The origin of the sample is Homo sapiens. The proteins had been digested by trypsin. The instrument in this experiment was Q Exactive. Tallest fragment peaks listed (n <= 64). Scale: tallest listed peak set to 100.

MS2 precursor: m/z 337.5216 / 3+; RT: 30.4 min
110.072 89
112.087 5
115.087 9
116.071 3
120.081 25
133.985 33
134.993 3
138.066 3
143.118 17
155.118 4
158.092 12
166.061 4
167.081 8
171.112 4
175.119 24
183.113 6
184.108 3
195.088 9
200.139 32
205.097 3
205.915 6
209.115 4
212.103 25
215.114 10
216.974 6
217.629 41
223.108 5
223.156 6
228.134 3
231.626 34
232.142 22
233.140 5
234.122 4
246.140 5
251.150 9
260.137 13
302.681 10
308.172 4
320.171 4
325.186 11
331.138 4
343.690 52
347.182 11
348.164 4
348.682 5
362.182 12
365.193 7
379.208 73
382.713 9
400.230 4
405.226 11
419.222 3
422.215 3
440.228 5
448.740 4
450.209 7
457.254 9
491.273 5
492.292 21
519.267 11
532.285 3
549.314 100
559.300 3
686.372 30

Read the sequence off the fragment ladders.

At charge 3+, a precursor m/z of 337.5216 gives a neutral mass of 1009.543 Da.

In the y series, reading runs from the C-terminus and begins at water plus a proton (19.018):
y1 175.119: +156.101 = R
y2 232.142: +57.023 = G
y3 379.208: +147.066 = F
y4 492.292: +113.084 = L/I
y5 549.314: +57.022 = G
y6 686.372: +137.058 = H
How far from the last y ion to MH+? 324.18 = a gap that this step does not resolve

b series, N-terminal end first, starting from the mass of a proton (1.007):
b2 212.103: +211.096 = maybe N + P; order not shown
b3 325.186: +113.083 = L/I
b5 519.267: +194.081 = maybe G + H; order not shown

From these steps alone: (211.096 Da)LHGLFGR. L = Leu or Ile.

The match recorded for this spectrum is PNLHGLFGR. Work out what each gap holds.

The gap of 211.096 is PN, calculated 211.096.
Total: 1009.546 Da calculated, 1009.543 Da from the precursor.

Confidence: confident
Ion assignments:
- y5, 549.314
- imm H, 110.072
- y3, 379.208
- y6^2, 343.690
- b4^2, 231.626
- NL-28 internal, 200.139
- y6, 686.372
- b2, 212.103
- imm F, 120.081
- y1, 175.119
- y2, 232.142
- y4, 492.292
- GL-28 internal, 143.118
- b5^2, 260.137
- y3-17, 362.182
- y1-17, 158.092
- b3, 325.186
- b5, 519.267
- y2-17, 215.114
- LH internal, 251.150
- HG internal, 195.088
- y8^2, 457.254
- NLH internal, 365.193
- LH-28 internal, 223.156
- imm R-17, 112.087
- a5, 491.273
- LHG internal, 308.172
- y7^2, 400.230
- y8-17^2, 448.740
- GL internal, 171.112
- NL internal, 228.134
- a2, 184.108
- y5-17, 532.285
- NLHG internal, 422.215
- FG internal, 205.097